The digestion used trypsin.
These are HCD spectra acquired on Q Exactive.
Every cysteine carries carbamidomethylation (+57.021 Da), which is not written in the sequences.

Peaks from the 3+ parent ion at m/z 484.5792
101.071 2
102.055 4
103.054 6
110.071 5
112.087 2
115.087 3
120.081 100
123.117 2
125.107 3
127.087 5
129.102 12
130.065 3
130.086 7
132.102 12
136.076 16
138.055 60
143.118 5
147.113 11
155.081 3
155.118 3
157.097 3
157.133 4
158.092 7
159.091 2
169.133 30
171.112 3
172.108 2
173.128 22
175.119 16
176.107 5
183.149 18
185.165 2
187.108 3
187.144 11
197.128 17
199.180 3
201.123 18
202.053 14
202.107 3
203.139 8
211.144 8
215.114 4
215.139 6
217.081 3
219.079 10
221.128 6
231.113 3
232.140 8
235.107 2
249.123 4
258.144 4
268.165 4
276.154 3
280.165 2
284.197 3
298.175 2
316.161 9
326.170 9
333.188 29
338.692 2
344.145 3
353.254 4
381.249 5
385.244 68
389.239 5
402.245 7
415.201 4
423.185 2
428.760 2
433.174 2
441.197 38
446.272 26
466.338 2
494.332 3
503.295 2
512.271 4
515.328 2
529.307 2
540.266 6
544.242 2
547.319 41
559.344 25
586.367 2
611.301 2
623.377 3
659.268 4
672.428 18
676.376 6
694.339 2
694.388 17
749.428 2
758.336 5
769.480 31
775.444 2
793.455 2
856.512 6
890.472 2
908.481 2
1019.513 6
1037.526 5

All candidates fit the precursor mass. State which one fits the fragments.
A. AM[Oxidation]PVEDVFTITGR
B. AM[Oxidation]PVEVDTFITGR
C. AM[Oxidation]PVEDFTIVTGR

A, peptide AM[Oxidation]PVEDVFTITGR.

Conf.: 0.99
Ion assignments:
175.119,y1
232.140,y2
333.188,y3
446.272,y4
547.319,y5
694.388,y6
793.455,y7
908.481,y8
1037.526,y9
219.079,b2
415.201,b4
544.242,b5
659.268,b6
758.336,b7
158.092,y1-NH3
215.114,y2-NH3
316.161,y3-NH3
529.307,y5-H2O
676.376,y6-H2O
338.692,y6-H2O++
775.444,y7-H2O
890.472,y8-H2O
1019.513,y9-H2O
155.081,b2-CH4SO
694.339,b7-CH4SO
326.170,int(PVE)
344.145,int(VED)
441.197,int(PVED)
540.266,int(PVEDV)
102.055,Imm-E
112.087,Imm-R-NH3
120.081,Imm-F